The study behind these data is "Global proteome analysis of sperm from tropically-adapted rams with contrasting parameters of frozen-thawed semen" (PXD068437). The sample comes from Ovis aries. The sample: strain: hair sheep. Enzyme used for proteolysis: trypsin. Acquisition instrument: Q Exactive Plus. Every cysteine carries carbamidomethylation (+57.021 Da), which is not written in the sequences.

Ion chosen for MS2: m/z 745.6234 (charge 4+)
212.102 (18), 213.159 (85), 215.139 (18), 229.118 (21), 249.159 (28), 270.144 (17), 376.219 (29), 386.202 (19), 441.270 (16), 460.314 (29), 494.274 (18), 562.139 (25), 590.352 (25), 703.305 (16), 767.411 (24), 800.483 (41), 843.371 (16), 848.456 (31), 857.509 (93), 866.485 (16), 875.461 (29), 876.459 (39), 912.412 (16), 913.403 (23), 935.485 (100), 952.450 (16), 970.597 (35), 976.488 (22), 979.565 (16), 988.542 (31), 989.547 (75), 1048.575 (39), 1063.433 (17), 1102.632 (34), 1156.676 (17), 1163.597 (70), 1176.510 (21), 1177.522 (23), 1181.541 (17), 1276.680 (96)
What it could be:
1. LYECHPTFQYAGENLWLGPLTISAAK - highly likely
Modifications: only the fixed ones
Theoretical neutral mass: 2978.4637 Da
Intensity explained: 25%
Cleavages seen: 7 of 25
Explained peaks:
  376.22 y4
  590.35 y6
  800.48 y8
  857.51 y9
  970.60 y10
  1156.68 y11
  1176.51 b9
  912.41 b15++
  249.16 a2
  1177.52 b9 iso1
Probably co-isolated: LVLDLSCEVSLLK/2 at m/z 744.92, with b2 213.16, b4 441.27, y4 460.31, y7 848.46, y8 935.49, y9 1048.58, y10 1163.60, y11 1276.68